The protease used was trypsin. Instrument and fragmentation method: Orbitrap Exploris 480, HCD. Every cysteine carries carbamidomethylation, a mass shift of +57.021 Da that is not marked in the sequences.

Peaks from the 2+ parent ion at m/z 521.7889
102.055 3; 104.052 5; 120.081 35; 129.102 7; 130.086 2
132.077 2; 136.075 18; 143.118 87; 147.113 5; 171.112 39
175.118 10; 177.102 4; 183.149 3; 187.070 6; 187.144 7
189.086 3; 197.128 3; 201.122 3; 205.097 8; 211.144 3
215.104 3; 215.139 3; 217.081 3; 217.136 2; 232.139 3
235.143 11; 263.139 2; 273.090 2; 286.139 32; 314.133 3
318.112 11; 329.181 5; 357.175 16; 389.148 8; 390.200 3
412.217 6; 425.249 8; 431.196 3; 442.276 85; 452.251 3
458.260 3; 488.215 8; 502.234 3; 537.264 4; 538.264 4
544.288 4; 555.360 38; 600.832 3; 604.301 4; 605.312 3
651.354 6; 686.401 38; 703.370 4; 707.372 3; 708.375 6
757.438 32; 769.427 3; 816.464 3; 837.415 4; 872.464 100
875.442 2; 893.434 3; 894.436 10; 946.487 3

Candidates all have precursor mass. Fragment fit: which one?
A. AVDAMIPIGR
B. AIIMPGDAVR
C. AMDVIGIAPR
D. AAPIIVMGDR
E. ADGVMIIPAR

Answer: A, AVDAMIPIGR.

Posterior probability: 0.99
Peak identities:
ion	m/z
y1	175.118
y2	232.139
y4	442.276
y5	555.360
y6	686.401
y7	757.438
y8	872.464
b2	171.112
b3	286.139
b4	357.175
b5	488.215
y4-NH3	425.249
a2	143.118
a4	329.181
int. IP-CO	183.149
int. DA	187.070
int. IP	211.144
int. VD	215.104
int. DAM	318.112
int. DAMI	431.196
imm M	104.052
Another precursor seems to contribute: FGEGIFGADK (2+, m/z 520.75): y1 147.113, b2 205.097, y4 390.200, y5 537.264, y7 707.372, y9 893.434